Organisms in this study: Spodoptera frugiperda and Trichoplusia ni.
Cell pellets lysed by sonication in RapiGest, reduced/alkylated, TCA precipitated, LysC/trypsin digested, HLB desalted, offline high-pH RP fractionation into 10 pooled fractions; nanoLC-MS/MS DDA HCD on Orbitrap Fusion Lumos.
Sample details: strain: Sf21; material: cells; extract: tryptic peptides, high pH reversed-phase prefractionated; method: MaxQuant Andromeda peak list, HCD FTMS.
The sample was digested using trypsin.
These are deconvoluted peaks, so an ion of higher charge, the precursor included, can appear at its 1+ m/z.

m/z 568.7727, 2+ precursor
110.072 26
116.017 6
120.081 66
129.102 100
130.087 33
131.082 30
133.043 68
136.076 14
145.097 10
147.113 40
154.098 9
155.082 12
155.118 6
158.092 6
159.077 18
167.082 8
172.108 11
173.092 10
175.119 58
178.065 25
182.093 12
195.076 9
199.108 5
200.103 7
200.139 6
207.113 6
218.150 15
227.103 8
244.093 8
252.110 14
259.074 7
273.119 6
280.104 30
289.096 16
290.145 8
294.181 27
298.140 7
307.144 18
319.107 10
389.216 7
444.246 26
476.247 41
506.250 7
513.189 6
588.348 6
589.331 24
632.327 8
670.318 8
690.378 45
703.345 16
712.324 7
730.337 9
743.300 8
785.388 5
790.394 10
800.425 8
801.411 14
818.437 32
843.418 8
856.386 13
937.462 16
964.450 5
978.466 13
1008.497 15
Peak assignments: y1 at 175.12; y2 at 290.15; y3 at 389.22; y4 at 476.25; y5 at 589.33; y6 at 690.38; y7 at 818.44; y8 at 978.47; b2 at 159.08; b3 at 319.11; y1-NH3 at 158.09; y2-NH3 at 273.12; y7-H2O at 800.43; y7-NH3 at 801.41; a2 at 131.08; immonium C(cam) at 133.04
Best hit: SAC(+57.02)QTISVDR
Certainty: confident
Molecular formula: C44H77N15O18S
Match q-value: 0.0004
Peptide ends: one end was not made by the enzyme
Residues whose order the peaks leave open: S1-A2